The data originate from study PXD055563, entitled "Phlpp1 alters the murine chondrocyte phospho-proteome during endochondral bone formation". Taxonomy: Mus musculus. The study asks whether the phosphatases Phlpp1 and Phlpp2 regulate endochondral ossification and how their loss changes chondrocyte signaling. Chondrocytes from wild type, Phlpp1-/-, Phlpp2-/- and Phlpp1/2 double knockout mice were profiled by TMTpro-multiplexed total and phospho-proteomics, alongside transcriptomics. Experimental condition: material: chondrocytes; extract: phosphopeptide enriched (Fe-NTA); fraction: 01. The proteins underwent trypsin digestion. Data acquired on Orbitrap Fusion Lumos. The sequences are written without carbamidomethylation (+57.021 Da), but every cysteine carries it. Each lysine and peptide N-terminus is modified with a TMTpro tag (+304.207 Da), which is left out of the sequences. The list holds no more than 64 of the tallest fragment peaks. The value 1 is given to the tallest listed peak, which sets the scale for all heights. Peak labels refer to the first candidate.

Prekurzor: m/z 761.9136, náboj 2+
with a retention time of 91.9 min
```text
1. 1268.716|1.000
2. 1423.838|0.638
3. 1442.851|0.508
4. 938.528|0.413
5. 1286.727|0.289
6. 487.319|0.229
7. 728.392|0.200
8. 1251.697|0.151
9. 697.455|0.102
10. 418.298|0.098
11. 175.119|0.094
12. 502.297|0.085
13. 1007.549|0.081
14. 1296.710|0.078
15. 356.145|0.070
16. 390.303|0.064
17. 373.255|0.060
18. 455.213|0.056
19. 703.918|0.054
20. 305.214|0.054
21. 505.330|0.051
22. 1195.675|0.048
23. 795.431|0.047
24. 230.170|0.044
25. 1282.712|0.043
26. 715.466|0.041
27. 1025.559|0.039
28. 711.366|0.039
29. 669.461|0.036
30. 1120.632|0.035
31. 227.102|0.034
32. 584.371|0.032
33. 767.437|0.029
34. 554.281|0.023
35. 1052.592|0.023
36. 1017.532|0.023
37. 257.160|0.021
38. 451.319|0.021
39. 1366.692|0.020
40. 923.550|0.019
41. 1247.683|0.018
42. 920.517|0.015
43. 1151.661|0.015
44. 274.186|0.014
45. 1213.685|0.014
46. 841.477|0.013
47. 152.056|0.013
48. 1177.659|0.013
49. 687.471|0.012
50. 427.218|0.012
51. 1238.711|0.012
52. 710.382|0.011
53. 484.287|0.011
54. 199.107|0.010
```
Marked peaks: 175.12 = y1; 274.19 = y2; 373.26 = y3; 502.30 = y4; 728.39 = y6; 841.48 = y7; 938.53 = y8; 418.30 = b1; 795.43 = b4; 257.16 = y2-NH3; 484.29 = y4-H2O; 710.38 = y6-H2O; 711.37 = y6-NH3; 920.52 = y8-H2O; 1007.55 = y9-H3PO4; 487.32 = b2-H3PO4; 584.37 = b3-H3PO4; 697.46 = b4-H3PO4; 923.55 = b6-H3PO4; 1052.59 = b7-H3PO4; 1151.66 = b8-H3PO4; 390.30 = a1; 767.44 = a4; 356.15 = int(PEE); 455.21 = int(PEEV); 554.28 = int(PEEVV); 305.21 = tag ion
Assignment: LS[+79.9663]PIPEEVVR (0.99)
Mods: phosphorylation on S2
Calculated monoisotopic mass: 1521.8129 Da
Error: -0.1 ppm
Bond coverage: 8 of 9
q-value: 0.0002
Source protein: Remodeling and spacing factor 1 (Rsf1, E9PWW9)
Position in protein: 607-616
Taxon: Mus musculus
Neutral mass: 1521.813 Da